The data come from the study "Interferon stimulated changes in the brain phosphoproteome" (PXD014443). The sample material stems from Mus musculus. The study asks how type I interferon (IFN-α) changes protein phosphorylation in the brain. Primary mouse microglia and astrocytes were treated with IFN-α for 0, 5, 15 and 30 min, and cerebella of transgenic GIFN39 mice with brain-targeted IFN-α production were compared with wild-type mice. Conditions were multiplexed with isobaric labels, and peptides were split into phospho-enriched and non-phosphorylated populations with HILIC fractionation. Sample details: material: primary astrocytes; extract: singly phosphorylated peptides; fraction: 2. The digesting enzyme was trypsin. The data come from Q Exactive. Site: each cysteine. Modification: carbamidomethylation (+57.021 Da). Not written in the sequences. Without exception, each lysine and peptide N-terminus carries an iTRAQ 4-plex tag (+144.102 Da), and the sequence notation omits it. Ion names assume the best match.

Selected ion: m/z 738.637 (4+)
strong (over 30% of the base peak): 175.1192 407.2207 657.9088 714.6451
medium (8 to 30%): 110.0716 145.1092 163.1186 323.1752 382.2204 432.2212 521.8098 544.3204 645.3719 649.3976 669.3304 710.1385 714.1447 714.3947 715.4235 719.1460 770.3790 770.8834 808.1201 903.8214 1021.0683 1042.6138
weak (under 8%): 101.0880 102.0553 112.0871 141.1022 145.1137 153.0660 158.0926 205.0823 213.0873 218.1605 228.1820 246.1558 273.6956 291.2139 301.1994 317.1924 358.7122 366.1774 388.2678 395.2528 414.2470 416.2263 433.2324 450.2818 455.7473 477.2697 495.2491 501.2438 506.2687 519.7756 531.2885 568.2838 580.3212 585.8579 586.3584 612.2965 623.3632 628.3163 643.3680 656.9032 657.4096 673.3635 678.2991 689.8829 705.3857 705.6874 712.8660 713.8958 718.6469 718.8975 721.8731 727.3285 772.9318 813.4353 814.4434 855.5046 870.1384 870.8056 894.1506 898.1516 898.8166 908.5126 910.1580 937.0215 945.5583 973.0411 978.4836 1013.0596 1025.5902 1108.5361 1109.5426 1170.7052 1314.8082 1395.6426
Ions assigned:
102.0553	immonium E
112.0871	immonium R-NH3
145.1092	tag ion
158.0926	y1-NH3+
175.1192	y1+
218.1605	a1+
246.1558	b1+
317.1924	b2+
323.1752	b5++
407.2207	b7-H3PO4++
432.2212	b3+
455.7473	b8-H3PO4++
519.7756	b10-H3PO4++
521.8098	y7++
544.3204	y4+
628.3163	b5-NH3+
649.3976	y8-NH3++
657.9088	y8++
673.3635	y5+
712.8660	b14-H3PO4++
714.1447	precursor-H3PO4++++
714.3947	precursor-H3PO4++++ isotope
714.6451	precursor-H3PO4++++ 2nd isotope
715.4235	y9++
770.3790	b15-H3PO4++
770.8834	b15-H3PO4++ isotope
772.9318	y10++
813.4353	b7-H3PO4+
908.5126	y13++
937.0215	y14++
945.5583	y6+
1021.0683	y16++
1025.5902	y7-NH3+
1042.6138	y7+
1314.8082	y8+
Hits:
1. TADGRVS[Phospho]PAGGTLDDKPKEQLQR	confident, 99%
Elemental formula: C113[13C]9H208N36[15N]3O43P | Theoretical neutral mass: 2950.5239 Da | Explained intensity: 62% | Cleavages seen: 15 of 22 | Protein's organism: Mus musculus | Precursor neutral mass: 2950.519 Da | Order not fixed by the main ion series: G4-R5, V6-S7, P8-A9, G11-L13, Q20-Q22